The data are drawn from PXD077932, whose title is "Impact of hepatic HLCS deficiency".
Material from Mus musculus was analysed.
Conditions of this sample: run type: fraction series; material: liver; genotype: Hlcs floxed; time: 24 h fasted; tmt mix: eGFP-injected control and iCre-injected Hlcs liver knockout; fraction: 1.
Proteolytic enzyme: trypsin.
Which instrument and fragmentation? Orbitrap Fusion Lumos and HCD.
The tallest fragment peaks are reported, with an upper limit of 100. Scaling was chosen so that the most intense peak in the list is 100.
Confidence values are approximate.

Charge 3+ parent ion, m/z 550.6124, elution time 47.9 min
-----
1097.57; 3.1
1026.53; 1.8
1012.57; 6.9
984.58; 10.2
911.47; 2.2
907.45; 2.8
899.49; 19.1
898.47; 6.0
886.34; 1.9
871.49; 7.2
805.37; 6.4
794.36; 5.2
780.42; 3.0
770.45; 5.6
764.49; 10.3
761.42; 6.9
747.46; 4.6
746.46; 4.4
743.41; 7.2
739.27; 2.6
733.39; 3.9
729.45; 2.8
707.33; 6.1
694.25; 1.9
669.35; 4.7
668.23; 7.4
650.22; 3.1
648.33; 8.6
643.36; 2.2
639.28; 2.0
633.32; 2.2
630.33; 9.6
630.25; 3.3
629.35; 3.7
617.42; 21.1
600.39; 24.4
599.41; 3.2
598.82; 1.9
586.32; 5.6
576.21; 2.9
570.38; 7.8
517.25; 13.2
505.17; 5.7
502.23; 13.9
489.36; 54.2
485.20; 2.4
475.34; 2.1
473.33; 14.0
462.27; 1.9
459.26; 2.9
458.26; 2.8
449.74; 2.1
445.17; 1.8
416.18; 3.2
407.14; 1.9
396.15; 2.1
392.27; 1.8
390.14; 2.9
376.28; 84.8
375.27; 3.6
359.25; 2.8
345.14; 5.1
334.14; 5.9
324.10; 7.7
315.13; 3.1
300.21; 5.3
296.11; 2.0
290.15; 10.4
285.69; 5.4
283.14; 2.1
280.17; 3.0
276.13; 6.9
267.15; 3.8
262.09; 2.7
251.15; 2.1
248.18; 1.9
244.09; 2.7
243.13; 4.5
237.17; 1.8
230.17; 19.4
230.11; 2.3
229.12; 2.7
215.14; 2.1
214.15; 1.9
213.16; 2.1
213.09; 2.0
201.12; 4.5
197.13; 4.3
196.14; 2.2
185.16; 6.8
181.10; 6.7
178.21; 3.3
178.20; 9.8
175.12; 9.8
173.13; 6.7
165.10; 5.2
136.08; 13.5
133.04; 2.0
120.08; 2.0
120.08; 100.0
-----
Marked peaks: y1 +K[+229.1629] = 376.28 | y2 +I = 489.36 | y3 +Q = 617.42 | y4 +F = 764.49 | b2 +YC[+57.0215] = 324.10 | b5 +TQD = 668.23 | b6 +A = 739.27 | b7 +F = 886.34 | y1-NH3 = 359.25 | y3-H2O = 599.41 | y3-NH3 = 600.39 | y4-NH3 = 747.46 | b3-H2O = 407.14 | b5-H2O = 650.22 | a2 = 296.11 | internal TQ = 230.11 | internal QD = 244.09 | internal C[+57.0215]T = 262.09 | internal FQ = 276.13 | internal QDA = 315.13 | internal DAF = 334.14 | internal TQD = 345.14 | internal C[+57.0215]TQ = 390.14 | internal TQDA = 416.18 | internal C[+57.0215]TQD = 505.17 | F immonium = 120.08 | C(cam) immonium = 133.04 | Y immonium = 136.08 | tag ion = 230.17
Possible identities:
- YC[+57.0215]TQDAFFQIK[+229.1629]	99%
Mods: carbamidomethylation on C2 and a TMT 6/10/11-plex tag on K11
Formula: C73[13C]4H113N16[15N]O21S
Calculated monoisotopic mass: 1648.8122 Da
Intensity explained: 54%
Backbone bonds with an ion: 7 of 10
Precursor neutral mass: 1648.815 Da